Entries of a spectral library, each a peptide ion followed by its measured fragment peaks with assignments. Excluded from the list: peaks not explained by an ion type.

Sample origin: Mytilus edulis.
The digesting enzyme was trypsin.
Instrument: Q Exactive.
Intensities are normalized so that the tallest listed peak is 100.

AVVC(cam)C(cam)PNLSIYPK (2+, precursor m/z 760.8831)
129.102 [54] y1-H2O
130.086 [18] y1-NH3
133.042 [46] C(cam) immonium
136.075 [85] Y immonium
143.117 [95] a2
147.112 [36] y1
171.112 [93] b2
201.123 [10] internal LS
212.102 [30] internal PN
226.154 [19] y2-H2O
244.165 [71] y2
260.106 [31] internal VC(cam)
270.181 [29] b3
321.068 [19] internal C(cam)C(cam)
325.188 [31] internal PNL
407.228 [39] y3
409.219 [6] y7-NH3^2
412.220 [17] internal PNLS
520.312 [8] y4
525.303 [8] internal PNLSI
546.277 [6] y9^2
607.346 [11] y5
667.324 [11] y11-NH3^2
688.360 [10] internal PNLSIY
931.526 [100] y8
1091.565 [40] y9
1251.596 [37] y10
1350.667 [19] y11
Confidence: 99%

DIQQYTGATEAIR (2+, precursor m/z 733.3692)
101.071 [45] Q immonium
102.055 [8] E immonium
129.066 [9] internal GA
136.076 [90] Y immonium
175.118 [38] y1
201.123 [99] a2
229.116 [34] b2
257.124 [22] internal QQ
357.175 [21] b3
359.238 [16] y3
485.229 [9] b4
589.328 [21] y5
610.301 [16] y11-H2O^2
660.361 [9] y6
717.388 [62] y7
818.441 [97] y8
859.403 [19] b8-H2O
981.496 [100] y9
1089.484 [7] b10-H2O
1092.530 [20] y10-NH3
1109.550 [67] y10
1220.576 [9] y11-NH3
1237.595 [8] y11
Confidence: 99%

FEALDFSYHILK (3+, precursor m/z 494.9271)
110.071 [10] H immonium
120.081 [100] F immonium
129.102 [9] y1-H2O
130.086 [7] y1-NH3
136.075 [8] Y immonium
147.113 [9] y1
157.133 [18] internal AL-CO
173.092 [2] internal EA-CO
185.128 [6] internal AL
201.087 [3] internal EA
201.124 [3] internal LD-CO
223.153 [2] internal HI-CO
229.118 [3] internal LD
235.108 [6] internal FS
249.123 [22] a2
251.149 [3] internal HI
260.196 [2] y2
277.118 [13] b2
300.155 [6] internal ALD
301.130 [3] internal YH
364.230 [2] internal HIL
388.160 [7] internal SYH
501.244 [6] internal SYHI
510.337 [6] y4
535.231 [2] internal FSYH
673.400 [2] y5
760.437 [11] y6
907.493 [6] y7
1022.526 [9] y8
Confidence: 99%

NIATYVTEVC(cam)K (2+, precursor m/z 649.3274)
102.055 [7] E immonium
129.102 [30] y1-H2O
130.086 [8] y1-NH3
133.043 [3] C(cam) immonium
136.076 [24] Y immonium
147.113 [10] y1
173.091 [2] internal AT
183.113 [22] internal VT-H2O
200.139 [100] a2
201.123 [2] internal VT
211.107 [5] b2-NH3
213.086 [6] internal TE-H2O
228.134 [34] b2
231.097 [6] internal TE
237.122 [6] internal TY-CO
260.105 [2] internal VC(cam)
265.118 [5] internal TY
281.160 [2] b3-H2O
282.143 [4] b3-NH3
289.131 [5] y2-H2O
299.170 [14] b3
307.143 [29] y2
312.154 [3] internal VTE-H2O
330.166 [6] internal VTE
364.187 [3] internal TYV
406.211 [15] y3
435.221 [5] internal ATYV
535.255 [7] y4
636.302 [28] y5
735.370 [12] y6
746.376 [3] b7-NH3
898.437 [10] y7
981.467 [2] y8-H2O
999.479 [16] y8
1052.497 [7] y9-H2O
1070.521 [30] y9
Confidence: 99%

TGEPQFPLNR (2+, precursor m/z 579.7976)
84.044 [22] E-H2O immonium
86.096 [50] L/I immonium
101.071 [14] Q immonium
102.055 [28] E immonium
120.080 [20] F immonium
131.081 [15] a2
159.076 [41] b2
175.118 [26] y1
187.070 [14] internal GE
198.123 [11] internal PQ-CO
226.117 [62] internal PQ
270.107 [4] b3-H2O
288.118 [11] b3
289.161 [7] y2
373.185 [11] internal PQF
402.242 [14] y3
427.729 [8] y7-NH3^2
436.241 [41] y7^2
482.270 [10] y4-NH3
499.296 [100] y4
646.363 [86] y5
757.394 [15] y6-NH3
774.421 [30] y6
854.443 [4] y7-NH3
871.472 [94] y7
Confidence: 99%

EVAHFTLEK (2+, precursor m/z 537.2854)
84.045 [23] E-H2O immonium
84.081 [40] K-NH3 immonium
86.096 [53] L/I immonium
102.055 [13] a1
110.071 [100] H immonium
120.080 [29] F immonium
129.102 [43] y1-H2O
130.086 [25] y1-NH3
147.112 [28] y1
201.122 [24] a2
211.106 [5] b2-H2O
229.117 [5] b2
258.143 [10] y2-H2O
276.153 [4] y2
356.169 [4] internal AHF
387.708 [6] y6^2
419.202 [5] b4-H2O
490.282 [4] y4
528.271 [5] prec-H2O^2
637.351 [7] y5
667.316 [5] b6-H2O
845.449 [7] y7
Confidence: 99%